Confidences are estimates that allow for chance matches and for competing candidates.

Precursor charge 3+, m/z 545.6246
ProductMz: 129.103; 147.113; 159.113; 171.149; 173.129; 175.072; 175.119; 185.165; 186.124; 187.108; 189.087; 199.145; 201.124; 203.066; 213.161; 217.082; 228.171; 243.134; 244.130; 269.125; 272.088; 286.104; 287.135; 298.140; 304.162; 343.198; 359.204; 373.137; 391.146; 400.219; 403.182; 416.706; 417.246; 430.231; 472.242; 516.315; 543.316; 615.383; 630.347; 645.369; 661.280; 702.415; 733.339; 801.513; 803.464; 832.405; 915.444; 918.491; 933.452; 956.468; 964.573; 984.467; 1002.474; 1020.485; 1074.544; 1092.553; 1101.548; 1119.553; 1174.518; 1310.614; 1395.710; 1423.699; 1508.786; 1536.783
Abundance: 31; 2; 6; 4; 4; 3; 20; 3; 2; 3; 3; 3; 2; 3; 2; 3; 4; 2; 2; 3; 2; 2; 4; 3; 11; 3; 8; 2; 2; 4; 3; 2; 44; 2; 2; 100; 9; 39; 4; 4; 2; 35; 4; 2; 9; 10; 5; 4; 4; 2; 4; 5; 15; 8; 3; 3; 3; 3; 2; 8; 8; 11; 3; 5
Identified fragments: 175.119 (y1), 304.162 (y2), 417.246 (y3), 516.315 (y4), 615.383 (y5), 702.415 (y6), 803.464 (y7), 918.491 (y8), 1092.553 (y10), 228.171 (b2), 343.198 (b3), 430.231 (b4), 543.316 (b5), 630.347 (b6), 832.405 (b8), 416.706 (b8++), 933.452 (b9), 1020.485 (b10), 1119.553 (b11), 287.135 (y2-NH3), 400.219 (y3-NH3), 1074.544 (y10-H2O), 915.444 (b9-H2O), 1002.474 (b10-H2O), 1101.548 (b11-H2O), 159.113 (internal SV-CO), 171.149 (internal VV-CO), 173.129 (internal SI-CO), 175.072 (internal SS), 185.165 (internal VI-CO), 187.108 (internal SV), 189.087 (internal TS), 199.145 (internal VV), 201.124 (internal SI), 203.066 (internal DS), 213.161 (internal VI), 217.082 (internal DT), 243.134 (internal IE), 244.130 (internal KD), 391.146 (internal SSDT), 403.182 (internal DSIS)
Interpretation: VKDSISSDTSVVIER
Chance of being right: 0.85
Not ruled out: KVDSISSDTSVVIER (0.10)
Elemental formula: C68H119N19O27
Theoretical neutral mass: 1633.8523 Da
Error: -0.2 ppm
Matched intensity: 77%
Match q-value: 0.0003
Protein match: Uncharacterized protein (NCAV_1485, A0A2K5ASN8)
Residues: 206-220
Species: Candidatus Nitrosocaldus
Neutral mass: 1633.852 Da
Residues whose order the peaks leave open: V1-K2

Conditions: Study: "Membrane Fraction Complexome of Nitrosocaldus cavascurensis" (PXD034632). In terms of species, the sample is from Candidatus Nitrosocaldus cavascurensis. Recorded for this sample: material: cell membrane fraction; medium: freshwater medium with 1 mM ammonium chloride and 1 mM pyruvate; setting: bioreactor batch culture at 68 °C, pH 7.0; extract: n-dodecyl-beta-D-maltoside solubilized membrane proteins, blue-native PAGE gel bands. Digestion enzyme: trypsin. Spectrometer: Q Exactive HF. Peaks come from MaxQuant's processed lists, in which most multiply charged fragments are given as 1+.